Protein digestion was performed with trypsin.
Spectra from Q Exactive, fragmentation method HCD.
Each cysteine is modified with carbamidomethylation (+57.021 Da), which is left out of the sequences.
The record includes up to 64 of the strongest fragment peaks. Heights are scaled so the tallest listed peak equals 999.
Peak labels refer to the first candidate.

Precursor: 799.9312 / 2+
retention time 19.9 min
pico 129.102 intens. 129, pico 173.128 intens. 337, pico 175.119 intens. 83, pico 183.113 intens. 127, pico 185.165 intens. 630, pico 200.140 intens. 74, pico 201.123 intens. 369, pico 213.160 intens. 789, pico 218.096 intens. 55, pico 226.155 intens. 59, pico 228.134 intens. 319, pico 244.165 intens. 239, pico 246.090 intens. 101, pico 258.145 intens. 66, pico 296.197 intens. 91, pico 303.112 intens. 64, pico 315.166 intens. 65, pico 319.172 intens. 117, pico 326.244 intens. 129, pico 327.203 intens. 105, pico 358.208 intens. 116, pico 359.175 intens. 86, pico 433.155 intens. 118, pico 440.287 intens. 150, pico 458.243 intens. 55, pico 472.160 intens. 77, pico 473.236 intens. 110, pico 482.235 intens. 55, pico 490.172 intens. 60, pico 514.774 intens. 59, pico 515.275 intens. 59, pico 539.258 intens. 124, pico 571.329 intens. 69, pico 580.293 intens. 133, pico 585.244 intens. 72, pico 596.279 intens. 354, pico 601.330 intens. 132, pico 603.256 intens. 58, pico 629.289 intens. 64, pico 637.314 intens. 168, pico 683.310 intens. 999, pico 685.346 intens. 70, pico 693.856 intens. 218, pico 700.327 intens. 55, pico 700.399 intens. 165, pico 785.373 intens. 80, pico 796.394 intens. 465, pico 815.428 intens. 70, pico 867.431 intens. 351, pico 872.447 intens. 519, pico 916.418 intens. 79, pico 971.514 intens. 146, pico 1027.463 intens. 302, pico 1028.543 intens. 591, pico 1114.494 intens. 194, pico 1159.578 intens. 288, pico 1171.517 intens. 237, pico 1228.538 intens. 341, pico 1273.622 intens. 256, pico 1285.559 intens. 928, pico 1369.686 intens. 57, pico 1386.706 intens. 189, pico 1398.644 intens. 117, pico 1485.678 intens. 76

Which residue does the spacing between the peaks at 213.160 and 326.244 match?
Gap 113.084: leucine or isoleucine (L/I), residue mass 113.084.

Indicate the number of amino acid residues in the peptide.
Its length is 15 residues.

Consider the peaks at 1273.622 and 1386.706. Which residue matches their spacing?
The spacing of 113.084 matches leucine or isoleucine (L/I), whose residue mass is 113.084.

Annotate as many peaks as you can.
244.17 y2, 358.21 y3, 473.24 y4, 601.33 y5, 700.40 y6, 815.43 y7, 872.45 y8, 971.51 y9, 1028.54 y10, 514.77 y10 2+, 1159.58 y11, 580.29 y11 2+, 1273.62 y12, 637.31 y12 2+, 1386.71 y13, 693.86 y13 2+, 213.16 b2, 326.24 b3, 440.29 b4, 571.33 b5, 129.10 y1-H2O, 226.16 y2-H2O, 1369.69 y13-NH3, 685.35 y13-NH3 2+, 185.17 a2, 200.14 internal LN-CO, 218.10 internal NM-CO, 228.13 internal LN, 246.09 internal NM, 303.11 internal NMG, 327.20 internal VLN, 359.18 internal LNM, 458.24 internal VLNM, 515.28 y10 2+ isotope

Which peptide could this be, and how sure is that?
IVLNMGVGDVKDNPK (confident)
Probably co-isolated: ISIGGGSCAISGGYGSR [z=2] - 175.12 y1, 201.12 b2, 319.17 y3, 482.24 y4, 539.26 y5, 596.28 y6, 683.31 y7, 796.39 y8, 867.43 y9, 1027.46 y10, 1114.49 y11, 1171.52 y12, 1228.54 y13, 1285.56 y14, 1398.64 y15, 1485.68 y16